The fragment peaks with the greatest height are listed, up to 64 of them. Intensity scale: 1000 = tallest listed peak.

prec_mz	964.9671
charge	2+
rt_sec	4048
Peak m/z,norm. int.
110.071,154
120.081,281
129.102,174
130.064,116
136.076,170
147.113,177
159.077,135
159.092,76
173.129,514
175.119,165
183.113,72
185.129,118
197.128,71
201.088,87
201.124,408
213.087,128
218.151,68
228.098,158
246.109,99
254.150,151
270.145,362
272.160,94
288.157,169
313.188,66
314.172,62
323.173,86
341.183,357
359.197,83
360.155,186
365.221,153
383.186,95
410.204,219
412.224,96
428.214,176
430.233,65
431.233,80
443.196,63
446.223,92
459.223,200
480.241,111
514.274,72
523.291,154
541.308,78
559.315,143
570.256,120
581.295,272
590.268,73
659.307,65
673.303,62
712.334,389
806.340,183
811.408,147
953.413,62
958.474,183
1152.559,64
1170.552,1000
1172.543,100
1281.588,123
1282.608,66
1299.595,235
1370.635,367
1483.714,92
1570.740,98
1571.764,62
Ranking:
#1 SLSASLAEPDFVMTDFAK (99%)
Precursor error: -2.1 ppm; Explained intensity: 75%; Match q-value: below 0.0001; Protein: Ubiquitin-like modifier-activating enzyme 1 (UBA1, Q29504); Neutral mass: 1927.920 Da; Order taken from the database: S1-L2, P9-D10
Explained peaks:
m/z 120.081: Imm-F
m/z 129.102: y1-H2O
m/z 147.113: y1
m/z 159.077: int SA
m/z 173.129: a2
m/z 183.113: b2-H2O
m/z 185.129: int LA
m/z 201.088: int AE
m/z 201.124: b2
m/z 213.087: int PD
m/z 218.151: y2
m/z 228.098: int SAS-H2O
m/z 246.109: int SAS
m/z 254.150: int LSA-H2O
m/z 270.145: b3-H2O
m/z 272.160: int LSA
m/z 288.157: b3
m/z 314.172: int LAE
m/z 341.183: b4-H2O
m/z 359.197: b4
m/z 360.155: int PDF
m/z 365.221: y3
m/z 428.214: b5-H2O
m/z 446.223: b5
m/z 459.223: int PDFV
m/z 480.241: y4
m/z 559.315: b6
m/z 581.295: y5
m/z 590.268: int PDFVM
m/z 712.334: y6
m/z 811.408: y7
m/z 958.474: y8
m/z 1170.552: y10
m/z 1281.588: y11-H2O
m/z 1299.595: y11
m/z 1370.635: y12
m/z 1483.714: y13
m/z 1570.740: y14

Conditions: Source species: Oryctolagus cuniculus. Conditions of this sample: material: brain-derived extracellular vesicles. Proteolytic enzyme: trypsin. The experiment used Orbitrap Exploris 240 as its mass spectrometer.